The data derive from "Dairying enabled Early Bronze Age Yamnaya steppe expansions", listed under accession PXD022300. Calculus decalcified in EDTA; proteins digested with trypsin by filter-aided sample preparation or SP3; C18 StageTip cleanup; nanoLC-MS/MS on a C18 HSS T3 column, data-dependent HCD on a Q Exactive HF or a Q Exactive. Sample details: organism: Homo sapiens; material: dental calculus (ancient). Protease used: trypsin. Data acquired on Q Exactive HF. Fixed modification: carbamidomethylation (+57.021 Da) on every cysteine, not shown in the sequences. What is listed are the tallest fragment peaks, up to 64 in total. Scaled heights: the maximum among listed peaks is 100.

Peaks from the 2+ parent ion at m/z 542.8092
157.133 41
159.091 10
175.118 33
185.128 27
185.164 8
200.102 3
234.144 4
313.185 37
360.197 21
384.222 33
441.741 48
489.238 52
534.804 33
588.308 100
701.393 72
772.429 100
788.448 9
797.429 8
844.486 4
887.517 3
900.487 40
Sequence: ALQALVEQGR
Certainty: 99%
Mods: none; Precursor mass error: +0.2 ppm; Matched intensity: 89%; Backbone bonds with an ion: 7 of 9; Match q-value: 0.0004
Fragment annotation: a2 = 157.133, y1 = 175.118, b2 = 185.128, internal-QA = 200.102, b3 = 313.185, y3 = 360.197, b4 = 384.222, y8-H2O²⁺ = 441.741, y4 = 489.238, y5 = 588.308, y6 = 701.393, y7 = 772.429, y8 = 900.487